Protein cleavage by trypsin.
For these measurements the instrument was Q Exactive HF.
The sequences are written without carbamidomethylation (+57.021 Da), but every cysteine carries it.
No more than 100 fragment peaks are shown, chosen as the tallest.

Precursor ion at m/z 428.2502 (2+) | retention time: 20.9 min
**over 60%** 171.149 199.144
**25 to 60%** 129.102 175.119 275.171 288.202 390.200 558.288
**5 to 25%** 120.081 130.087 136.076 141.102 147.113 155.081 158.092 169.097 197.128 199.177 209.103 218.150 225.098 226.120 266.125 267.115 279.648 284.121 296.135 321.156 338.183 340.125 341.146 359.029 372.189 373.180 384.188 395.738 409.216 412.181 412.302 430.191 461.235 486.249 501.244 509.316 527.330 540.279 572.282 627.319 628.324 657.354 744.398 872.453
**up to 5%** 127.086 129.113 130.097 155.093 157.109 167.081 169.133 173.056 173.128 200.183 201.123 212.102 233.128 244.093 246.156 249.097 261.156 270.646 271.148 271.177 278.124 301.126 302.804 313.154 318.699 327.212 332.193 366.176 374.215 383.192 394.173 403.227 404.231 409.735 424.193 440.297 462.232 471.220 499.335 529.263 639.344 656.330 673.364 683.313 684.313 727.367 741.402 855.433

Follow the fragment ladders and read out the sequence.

Neutral mass 854.486 Da (precursor m/z 428.2502, 2+).

y-ion ladder, read starting at the C-terminus, from H2O plus a proton (19.018):
y1 147.113: +128.095 = K
y2 218.150: +71.037 = A
y3 275.171: +57.021 = G
y4 390.200: +115.029 = tentatively D
y5 461.235: +71.035 = A
y6 558.288: +97.053 = P
y7 657.354: +99.066 = V
Between the last y ion and the whole peptide (MH+): 198.14 = tentatively V + V

Together the steps give {198.14}VPA{115.029}GAK, with each open stretch written as its mass.

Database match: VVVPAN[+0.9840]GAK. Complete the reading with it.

The gap of 198.14 is VV, calculated 198.137.
The gap of 115.029 is N[+0.9840], calculated 115.027.
Whole peptide: calculated 854.486 Da, measured 854.486.

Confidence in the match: firm
Ions assigned: {"y_1": 147.113, "y_2": 218.150, "y_3": 275.171, "y_4": 390.200, "y_5": 461.235, "y_6": 558.288, "y_6 2+": 279.648, "y_7": 657.354, "b_2": 199.144, "y_1-H2O": 129.102, "y_1-NH3": 130.087, "y_2-NH3": 201.123, "y_4-H2O": 372.189, "a_2": 171.149, "internal-PA-CO": 141.102, "internal-PA": 169.097, "internal-VP-CO": 169.133, "internal-N[+0.9840]G": 173.056, "internal-VP": 197.128, "internal-AN[+0.9840]G": 244.093, "internal-PAN[+0.9840]": 284.121, "internal-PAN[+0.9840]G": 341.146, "internal-VPAN[+0.9840]": 383.192, "internal-PAN[+0.9840]GA": 412.181}